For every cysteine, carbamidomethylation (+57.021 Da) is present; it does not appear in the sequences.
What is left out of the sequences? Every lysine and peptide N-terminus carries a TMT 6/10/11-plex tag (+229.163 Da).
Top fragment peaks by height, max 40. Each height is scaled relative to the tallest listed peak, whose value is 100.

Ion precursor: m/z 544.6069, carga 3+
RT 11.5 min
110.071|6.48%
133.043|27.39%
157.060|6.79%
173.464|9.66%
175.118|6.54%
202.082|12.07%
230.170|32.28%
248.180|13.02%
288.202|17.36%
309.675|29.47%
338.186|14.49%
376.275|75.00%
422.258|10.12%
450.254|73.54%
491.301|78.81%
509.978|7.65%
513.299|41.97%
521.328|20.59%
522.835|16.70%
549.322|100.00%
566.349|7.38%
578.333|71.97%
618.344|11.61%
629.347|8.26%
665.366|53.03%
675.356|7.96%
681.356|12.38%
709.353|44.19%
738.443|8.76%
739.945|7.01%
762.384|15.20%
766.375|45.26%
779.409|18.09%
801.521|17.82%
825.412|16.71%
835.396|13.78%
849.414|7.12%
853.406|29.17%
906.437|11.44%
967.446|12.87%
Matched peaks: y1 at 376.275, y2 at 491.301, y3 at 578.333, y4 at 665.366, y5 at 779.409, b2 at 450.254, b3 at 549.322, b4 at 709.353, b5 at 766.375, b6 at 853.406, b7 at 967.446, y5-NH3 at 762.384, y6-NH3 at 849.414, y7-NH3 at 906.437, b6-H2O at 835.396, a2 at 422.258, a3 at 521.328, a4 at 681.356, a6 at 825.412, internal SN at 202.082, imm(C(cam)) at 133.043, cleaved tag at 230.170
Peptide call: GYVCGSNSSDK
Match probability: 99%
Mods: only the fixed ones
Chemical formula: C62[13C]8H112N16[15N]2O24S
Calculated mass: 1630.8027 Da
Error: -2.3 ppm
Intensity explained: 77%
Cleavages seen: 9 of 10
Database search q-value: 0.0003
Precursor neutral mass: 1630.799 Da

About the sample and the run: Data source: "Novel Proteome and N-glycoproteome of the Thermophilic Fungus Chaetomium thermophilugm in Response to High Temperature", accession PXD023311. This sample is of Thermochaetoides thermophila origin. Sample conditions: strain: CGMCC 3.17990; material: mycelium; medium: CCM medium; time: 3 days growth; temperature: 30, 50 and 55 °C mixed in one TMT set; fraction: 17. Digestion of the proteins employed trypsin. The mass spectrometer used was Q Exactive Plus, with HCD as the fragmentation method.